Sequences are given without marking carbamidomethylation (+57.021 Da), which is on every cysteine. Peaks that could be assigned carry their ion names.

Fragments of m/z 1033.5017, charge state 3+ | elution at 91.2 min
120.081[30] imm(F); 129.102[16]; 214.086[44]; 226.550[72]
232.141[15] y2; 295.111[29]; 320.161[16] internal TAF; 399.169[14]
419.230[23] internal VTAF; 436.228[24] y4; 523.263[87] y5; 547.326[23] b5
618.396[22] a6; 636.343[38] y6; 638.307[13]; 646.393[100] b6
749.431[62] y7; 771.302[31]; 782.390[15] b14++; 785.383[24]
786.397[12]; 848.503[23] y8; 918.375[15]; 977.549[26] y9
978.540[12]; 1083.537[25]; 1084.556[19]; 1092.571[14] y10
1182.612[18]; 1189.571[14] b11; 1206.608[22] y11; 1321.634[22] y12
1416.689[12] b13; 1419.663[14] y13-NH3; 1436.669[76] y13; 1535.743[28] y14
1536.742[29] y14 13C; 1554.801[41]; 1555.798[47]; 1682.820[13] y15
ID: KVTAFVPNDGCLNFVDDNDEVLISGFGR
Est. probability: 99%
PTMs: only the fixed ones; Formula: C136H208N36O45S; Calculated monoisotopic mass: 3097.4815 Da; Explained intensity: 63%; Bonds covered: 16 of 27; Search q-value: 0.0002; From protein: 40S ribosomal protein S23 (DAEQUDRAFT_723897, A0A165SCQ0); Stretches of unproven order: K1-F5, P7-C11, L12-N13, G25-F26, G27-R28

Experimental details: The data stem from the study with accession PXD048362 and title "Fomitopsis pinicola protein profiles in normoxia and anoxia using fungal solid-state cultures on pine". Taxonomy: Fomitopsis pinicola. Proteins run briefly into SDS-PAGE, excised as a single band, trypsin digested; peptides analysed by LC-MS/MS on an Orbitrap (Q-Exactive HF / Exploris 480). Protease: trypsin. The instrument in this experiment was Orbitrap Exploris 480.